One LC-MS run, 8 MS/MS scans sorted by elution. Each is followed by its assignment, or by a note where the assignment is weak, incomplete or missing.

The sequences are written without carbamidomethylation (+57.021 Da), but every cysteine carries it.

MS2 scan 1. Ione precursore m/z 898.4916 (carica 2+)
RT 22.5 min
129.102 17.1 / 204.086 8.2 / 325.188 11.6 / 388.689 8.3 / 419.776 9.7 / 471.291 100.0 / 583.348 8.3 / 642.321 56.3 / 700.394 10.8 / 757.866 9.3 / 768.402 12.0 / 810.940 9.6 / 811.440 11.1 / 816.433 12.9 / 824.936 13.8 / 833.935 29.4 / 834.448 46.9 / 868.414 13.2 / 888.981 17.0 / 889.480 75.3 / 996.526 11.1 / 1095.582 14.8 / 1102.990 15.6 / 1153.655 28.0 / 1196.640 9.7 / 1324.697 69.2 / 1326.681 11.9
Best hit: IRNEEPEKVTQPNLK isolated at M+1 [0.99]
Peak assignments: y(4) = 471.291; y(6) = 700.394; y(10) = 1153.655; b(5) = 642.321; b(7) = 868.414; b(8) = 996.526; b(9) = 1095.582; b(10) = 1196.640; b(11) = 1324.697; b(13)^2 = 768.402; b(14)^2 = 824.936; y(1)-H2O = 129.102; b(14)-NH3^2 = 816.433; parent-H2O^2 = 888.981; parent-NH3^2 = 889.480; internal-PNL = 325.188

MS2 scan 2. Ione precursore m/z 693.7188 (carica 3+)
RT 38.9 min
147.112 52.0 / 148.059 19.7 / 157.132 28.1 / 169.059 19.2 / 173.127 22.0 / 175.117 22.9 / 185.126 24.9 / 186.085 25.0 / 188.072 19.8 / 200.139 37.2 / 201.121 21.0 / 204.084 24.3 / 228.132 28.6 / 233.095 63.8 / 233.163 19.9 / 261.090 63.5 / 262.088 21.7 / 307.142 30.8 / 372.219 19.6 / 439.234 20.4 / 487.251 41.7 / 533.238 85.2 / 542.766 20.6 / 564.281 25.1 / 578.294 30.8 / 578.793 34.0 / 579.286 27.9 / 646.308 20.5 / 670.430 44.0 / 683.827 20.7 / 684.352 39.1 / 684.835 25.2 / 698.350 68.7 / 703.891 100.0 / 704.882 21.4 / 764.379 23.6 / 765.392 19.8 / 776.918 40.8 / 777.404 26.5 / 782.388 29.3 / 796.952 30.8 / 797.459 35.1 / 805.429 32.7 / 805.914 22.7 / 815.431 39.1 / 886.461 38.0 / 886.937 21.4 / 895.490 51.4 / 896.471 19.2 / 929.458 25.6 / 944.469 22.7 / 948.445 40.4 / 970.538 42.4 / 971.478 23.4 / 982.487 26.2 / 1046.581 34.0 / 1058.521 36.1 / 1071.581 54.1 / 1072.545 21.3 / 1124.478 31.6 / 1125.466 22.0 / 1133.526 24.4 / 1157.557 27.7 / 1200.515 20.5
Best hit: SVKGDPPTLLTGN(deam)GAPIANKK [0.75]
Peak assignments: y(1) = 147.112; y(6) = 670.430; y(10) = 970.538; y(11) = 1071.581; y(16)^2 = 796.952; b(4) = 372.219; b(5) = 487.251; b(9) = 895.490; y(9)-NH3 = 896.471; y(16)^2 iso1 = 797.459

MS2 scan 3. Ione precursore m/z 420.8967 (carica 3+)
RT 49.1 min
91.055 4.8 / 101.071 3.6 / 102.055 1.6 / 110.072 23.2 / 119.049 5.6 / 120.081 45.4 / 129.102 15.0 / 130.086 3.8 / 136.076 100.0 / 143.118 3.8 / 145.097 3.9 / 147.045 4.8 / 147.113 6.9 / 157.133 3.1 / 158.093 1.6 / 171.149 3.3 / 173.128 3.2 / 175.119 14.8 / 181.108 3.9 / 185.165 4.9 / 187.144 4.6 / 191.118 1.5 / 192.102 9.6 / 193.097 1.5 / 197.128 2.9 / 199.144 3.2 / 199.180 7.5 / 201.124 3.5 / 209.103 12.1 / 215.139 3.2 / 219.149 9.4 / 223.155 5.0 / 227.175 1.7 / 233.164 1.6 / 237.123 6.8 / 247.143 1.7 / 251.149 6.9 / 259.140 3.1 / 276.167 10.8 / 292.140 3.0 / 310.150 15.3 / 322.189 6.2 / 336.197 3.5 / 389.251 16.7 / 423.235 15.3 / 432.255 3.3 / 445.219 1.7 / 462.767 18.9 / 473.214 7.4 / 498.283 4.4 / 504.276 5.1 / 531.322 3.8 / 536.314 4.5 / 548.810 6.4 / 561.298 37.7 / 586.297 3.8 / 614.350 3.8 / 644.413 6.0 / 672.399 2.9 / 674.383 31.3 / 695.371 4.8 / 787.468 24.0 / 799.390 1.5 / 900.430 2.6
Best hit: YTAHLLGDLTR isolated at M+1 [0.99]
Peak assignments: y(1) = 175.119; y(2) = 276.167; y(3) = 389.251; y(4) = 504.276; y(5) = 561.298; y(6) = 674.383; y(7) = 787.468; y(8)^2 = 462.767; y(9)^2 = 498.283; y(10)^2 = 548.810; b(4) = 473.214; b(5) = 586.297; y(1)-NH3 = 158.093; y(2)-NH3 = 259.140; a(2) = 237.123; a(4) = 445.219; internal-AH-CO = 181.108; internal-LT-CO = 187.144; internal-LT-H2O = 197.128; internal-LL-CO = 199.180; internal-AH = 209.103; internal-LT = 215.139; internal-HL-CO = 223.155; internal-LL = 227.175; internal-HL = 251.149; internal-TAH-H2O = 292.140; internal-TAH = 310.150; internal-AHL = 322.189; internal-TAHL = 423.235; immonium H = 110.072; immonium Y = 136.076

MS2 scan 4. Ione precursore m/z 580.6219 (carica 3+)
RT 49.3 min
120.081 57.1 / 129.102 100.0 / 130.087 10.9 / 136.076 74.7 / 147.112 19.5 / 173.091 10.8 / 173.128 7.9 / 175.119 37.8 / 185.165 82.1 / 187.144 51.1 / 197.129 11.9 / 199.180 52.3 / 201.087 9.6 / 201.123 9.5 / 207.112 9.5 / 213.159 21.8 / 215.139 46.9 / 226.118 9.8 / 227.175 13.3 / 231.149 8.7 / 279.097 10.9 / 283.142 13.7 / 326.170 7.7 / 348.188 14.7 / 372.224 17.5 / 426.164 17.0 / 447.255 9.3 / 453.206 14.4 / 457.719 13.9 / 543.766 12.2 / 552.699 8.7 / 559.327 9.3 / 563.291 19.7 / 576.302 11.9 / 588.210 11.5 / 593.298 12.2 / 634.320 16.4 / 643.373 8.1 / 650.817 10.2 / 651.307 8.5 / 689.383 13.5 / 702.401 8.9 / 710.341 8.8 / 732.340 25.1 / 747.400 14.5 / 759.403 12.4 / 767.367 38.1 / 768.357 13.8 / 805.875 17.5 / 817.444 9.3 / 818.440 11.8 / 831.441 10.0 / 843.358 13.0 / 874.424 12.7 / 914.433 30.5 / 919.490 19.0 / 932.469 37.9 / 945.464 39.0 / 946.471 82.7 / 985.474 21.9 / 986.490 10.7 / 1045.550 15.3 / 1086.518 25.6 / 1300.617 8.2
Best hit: KFYDVTAFGEKYDR isolated at M+1 [0.99]
Peak assignments: y(1) = 175.119; y(3) = 453.206; y(5) = 710.341; y(6) = 767.367; y(7) = 914.433; y(7)^2 = 457.719; y(8) = 985.474; y(9) = 1086.518; y(9)^2 = 543.766; y(10)^2 = 593.298; y(11) = 1300.617; y(11)^2 = 650.817; y(12)^2 = 732.340; y(13)^2 = 805.875; y(4)-H2O = 563.291; internal-FYD = 426.164; immonium F = 120.081; immonium Y = 136.076

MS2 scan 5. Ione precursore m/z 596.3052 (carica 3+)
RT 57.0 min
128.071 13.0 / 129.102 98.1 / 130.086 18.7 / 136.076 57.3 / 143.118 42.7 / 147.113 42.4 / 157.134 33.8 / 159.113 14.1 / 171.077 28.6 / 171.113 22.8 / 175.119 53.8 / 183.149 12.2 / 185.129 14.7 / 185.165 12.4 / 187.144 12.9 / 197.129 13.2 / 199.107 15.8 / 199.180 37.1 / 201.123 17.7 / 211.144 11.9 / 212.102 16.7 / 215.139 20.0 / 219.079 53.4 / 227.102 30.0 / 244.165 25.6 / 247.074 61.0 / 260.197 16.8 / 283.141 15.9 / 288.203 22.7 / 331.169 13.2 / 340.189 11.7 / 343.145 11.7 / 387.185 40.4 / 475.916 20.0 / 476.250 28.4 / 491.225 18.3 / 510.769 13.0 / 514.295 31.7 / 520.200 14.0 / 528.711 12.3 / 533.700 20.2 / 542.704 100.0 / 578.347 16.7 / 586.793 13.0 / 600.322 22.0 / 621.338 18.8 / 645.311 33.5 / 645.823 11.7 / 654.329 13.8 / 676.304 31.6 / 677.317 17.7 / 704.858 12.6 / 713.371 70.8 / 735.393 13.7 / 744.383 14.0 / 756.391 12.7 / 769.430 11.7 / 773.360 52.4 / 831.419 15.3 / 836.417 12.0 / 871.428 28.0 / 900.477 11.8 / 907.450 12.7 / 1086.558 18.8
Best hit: DMLPELSKDNQPEIR isolated at M+2 [0.99]
Peak assignments: y(1) = 175.119; y(2) = 288.203; y(4) = 514.295; y(6) = 756.391; y(7) = 871.428; y(9) = 1086.558; y(10)^2 = 600.322; y(12)^2 = 713.371; y(12)^3 = 475.916; b(2) = 247.074; y(12)-NH3^2 = 704.858; b(12)-NH3^2 = 676.304; a(2) = 219.079; internal-LPE = 340.189; y(12)^3 iso1 = 476.250

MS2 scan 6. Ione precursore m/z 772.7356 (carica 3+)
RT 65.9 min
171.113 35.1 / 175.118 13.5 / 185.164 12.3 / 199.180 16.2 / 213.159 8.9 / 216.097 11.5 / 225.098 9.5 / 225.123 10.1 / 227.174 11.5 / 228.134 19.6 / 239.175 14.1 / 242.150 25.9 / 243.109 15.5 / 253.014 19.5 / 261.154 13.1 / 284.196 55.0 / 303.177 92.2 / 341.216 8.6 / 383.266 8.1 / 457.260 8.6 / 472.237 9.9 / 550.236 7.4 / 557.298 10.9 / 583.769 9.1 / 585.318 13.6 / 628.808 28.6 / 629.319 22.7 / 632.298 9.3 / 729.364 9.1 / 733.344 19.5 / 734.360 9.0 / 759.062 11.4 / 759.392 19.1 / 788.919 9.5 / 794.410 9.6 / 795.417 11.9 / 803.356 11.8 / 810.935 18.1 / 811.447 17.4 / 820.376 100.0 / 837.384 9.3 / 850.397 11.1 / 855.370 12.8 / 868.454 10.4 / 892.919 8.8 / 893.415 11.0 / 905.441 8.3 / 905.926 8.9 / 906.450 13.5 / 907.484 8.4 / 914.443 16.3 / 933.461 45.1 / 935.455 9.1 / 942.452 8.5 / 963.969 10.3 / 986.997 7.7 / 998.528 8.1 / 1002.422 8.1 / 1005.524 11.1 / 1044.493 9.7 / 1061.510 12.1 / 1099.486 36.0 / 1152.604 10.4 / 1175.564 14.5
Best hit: LQTELLNLSQNQISTNQENK isolated at M+1 [0.98]
Peak assignments: y(2) = 261.154; y(5) = 632.298; y(6) = 733.344; y(7) = 820.376; y(8) = 933.461; y(9) = 1061.510; y(10) = 1175.564; y(17)^2 = 986.997; b(2) = 242.150; b(4) = 472.237; b(5) = 585.318; y(7)-NH3 = 803.356; y(9)-NH3 = 1044.493; b(2)-NH3 = 225.123; b(7)-NH3 = 795.417; internal-LLN = 341.216

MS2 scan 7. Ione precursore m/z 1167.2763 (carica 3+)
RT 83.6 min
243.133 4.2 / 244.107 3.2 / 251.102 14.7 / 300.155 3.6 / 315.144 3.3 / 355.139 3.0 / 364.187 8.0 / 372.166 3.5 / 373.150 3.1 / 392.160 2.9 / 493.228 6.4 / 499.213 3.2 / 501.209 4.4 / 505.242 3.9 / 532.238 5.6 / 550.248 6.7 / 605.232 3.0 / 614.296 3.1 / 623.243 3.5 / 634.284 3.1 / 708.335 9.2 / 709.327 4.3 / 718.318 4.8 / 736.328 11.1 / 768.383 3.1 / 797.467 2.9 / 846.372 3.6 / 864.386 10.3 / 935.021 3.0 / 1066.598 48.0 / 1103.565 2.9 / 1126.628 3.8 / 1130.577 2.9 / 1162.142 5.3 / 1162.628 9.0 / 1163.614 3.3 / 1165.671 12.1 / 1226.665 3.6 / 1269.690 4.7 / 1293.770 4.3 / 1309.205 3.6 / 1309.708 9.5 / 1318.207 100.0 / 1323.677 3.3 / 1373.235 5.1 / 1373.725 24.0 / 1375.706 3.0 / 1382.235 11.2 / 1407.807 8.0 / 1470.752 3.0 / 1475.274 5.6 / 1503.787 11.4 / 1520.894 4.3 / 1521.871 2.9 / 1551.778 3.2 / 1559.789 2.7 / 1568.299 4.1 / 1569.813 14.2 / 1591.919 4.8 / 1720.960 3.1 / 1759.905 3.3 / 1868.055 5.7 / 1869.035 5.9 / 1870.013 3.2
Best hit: SYIEGWQPSQADVAVFEALNKVPTAATSHLLR isolated at M+1 [0.99]
Peak assignments: y(7) = 797.467; y(10) = 1066.598; y(11) = 1165.671; y(12) = 1293.770; y(13) = 1407.807; y(14) = 1520.894; y(15) = 1591.919; y(16) = 1720.960; y(17) = 1868.055; y(21)^2 = 1126.628; y(22)^2 = 1162.142; y(24)^2 = 1269.690; y(25)^2 = 1318.207; y(26)^2 = 1382.235; y(27)^2 = 1475.274; y(28)^2 = 1503.787; y(29)^2 = 1568.299; b(2) = 251.102; b(3) = 364.187; b(4) = 493.228; b(5) = 550.248; b(6) = 736.328; b(7) = 864.386; y(25)-H2O^2 = 1309.205; y(25)-NH3^2 = 1309.708; y(26)-H2O^2 = 1373.235; y(26)-NH3^2 = 1373.725; y(29)-NH3^2 = 1559.789; b(5)-H2O = 532.238; b(6)-H2O = 718.318; b(7)-H2O = 846.372; a(6) = 708.335; internal-IE = 243.133; internal-GW = 244.107; internal-IEG = 300.155; internal-WQ = 315.144; internal-EGW-H2O = 355.139; internal-GWQ = 372.166; internal-EGW = 373.150; internal-PSQAD = 499.213; internal-EGWQ = 501.209

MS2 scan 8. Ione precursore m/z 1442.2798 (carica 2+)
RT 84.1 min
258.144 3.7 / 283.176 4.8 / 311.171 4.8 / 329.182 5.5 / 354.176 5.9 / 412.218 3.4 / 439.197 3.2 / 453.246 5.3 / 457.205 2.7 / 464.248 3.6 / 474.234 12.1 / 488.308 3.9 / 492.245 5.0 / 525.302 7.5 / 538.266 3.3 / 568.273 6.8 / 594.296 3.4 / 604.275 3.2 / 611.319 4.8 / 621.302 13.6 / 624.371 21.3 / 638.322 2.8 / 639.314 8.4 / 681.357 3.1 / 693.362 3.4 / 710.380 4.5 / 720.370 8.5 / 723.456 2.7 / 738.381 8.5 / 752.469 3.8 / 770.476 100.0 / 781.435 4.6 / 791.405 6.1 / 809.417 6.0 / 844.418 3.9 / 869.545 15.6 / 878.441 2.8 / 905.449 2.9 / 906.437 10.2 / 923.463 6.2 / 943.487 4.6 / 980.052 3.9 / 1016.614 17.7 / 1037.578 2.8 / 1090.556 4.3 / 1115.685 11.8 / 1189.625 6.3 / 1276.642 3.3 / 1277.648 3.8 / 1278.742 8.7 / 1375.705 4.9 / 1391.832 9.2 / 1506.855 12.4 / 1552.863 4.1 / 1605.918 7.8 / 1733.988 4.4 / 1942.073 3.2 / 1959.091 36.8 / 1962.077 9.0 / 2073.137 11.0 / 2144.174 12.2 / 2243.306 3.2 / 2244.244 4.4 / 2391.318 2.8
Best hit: SLGAYFVANPQQVDLYVFVPGKELVK isolated at M+2 [0.99]
Peak assignments: y(4) = 488.308; y(7) = 770.476; y(8) = 869.545; y(9) = 1016.614; y(10) = 1115.685; y(11) = 1278.742; y(12) = 1391.832; y(13) = 1506.855; y(14) = 1605.918; y(15) = 1733.988; y(17) = 1959.091; y(17)^2 = 980.052; y(18) = 2073.137; y(19) = 2144.174; b(3) = 258.144; b(4) = 329.182; b(5) = 492.245; b(6) = 639.314; b(7) = 738.381; b(8) = 809.417; b(9) = 923.463; b(12) = 1276.642; b(13) = 1375.705; y(7)-H2O = 752.469; y(17)-NH3 = 1942.073; b(4)-H2O = 311.171; b(5)-H2O = 474.234; b(6)-H2O = 621.302; b(7)-H2O = 720.370; b(8)-H2O = 791.405; b(9)-H2O = 905.449; b(9)-NH3 = 906.437; a(5) = 464.248; a(6) = 611.319; internal-PGK = 283.176; internal-PQQ = 354.176; internal-PGKE = 412.218; internal-GAYF = 439.197; internal-PQQV = 453.246; internal-PGKEL = 525.302; internal-PQQVD = 568.273; internal-PGKELV = 624.371; internal-PQQVDL = 681.357; b(12) iso1 = 1277.648

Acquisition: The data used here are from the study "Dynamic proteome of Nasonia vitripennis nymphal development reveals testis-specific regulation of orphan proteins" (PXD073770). Species sampled: Nasonia vitripennis. Digest: trypsin. These spectra were measured on Q Exactive HF.